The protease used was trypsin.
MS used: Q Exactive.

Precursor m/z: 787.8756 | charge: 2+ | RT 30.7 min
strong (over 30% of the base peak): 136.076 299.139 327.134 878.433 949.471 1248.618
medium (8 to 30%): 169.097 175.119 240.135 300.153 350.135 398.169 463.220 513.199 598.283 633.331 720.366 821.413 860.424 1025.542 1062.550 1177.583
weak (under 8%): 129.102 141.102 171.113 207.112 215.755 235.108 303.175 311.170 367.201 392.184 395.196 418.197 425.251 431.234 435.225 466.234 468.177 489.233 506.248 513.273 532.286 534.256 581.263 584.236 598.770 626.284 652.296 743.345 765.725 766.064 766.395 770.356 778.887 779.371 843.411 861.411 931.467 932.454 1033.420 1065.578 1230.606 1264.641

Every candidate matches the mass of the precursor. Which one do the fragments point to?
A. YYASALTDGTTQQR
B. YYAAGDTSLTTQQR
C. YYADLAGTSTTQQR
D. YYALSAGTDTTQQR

C, i.e. YYADLAGTSTTQQR. Matched b and y ions: 9 for A, 9 for B, 16 for C and 11 for D.

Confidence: 0.99
Peaks accounted for:
136.076 → Imm-Y
175.119 → y1
207.112 → int(YA-CO)
235.108 → int(YA)
299.139 → a2
300.153 → int(ADL)
303.175 → y2
327.134 → b2
350.135 → int(YAD)
398.169 → b3
418.197 → int(STTQ)
431.234 → y3
463.220 → int(YADL)
466.234 → y9-H2O^2
513.199 → b4
532.286 → y4
626.284 → b5
633.331 → y5
720.366 → y6
779.371 → parent-NH3^2
821.413 → y7
860.424 → y8-H2O
861.411 → y8-NH3
878.433 → y8
931.467 → y9-H2O
932.454 → y9-NH3
949.471 → y9
1062.550 → y10
1177.583 → y11
1230.606 → y12-H2O
1248.618 → y12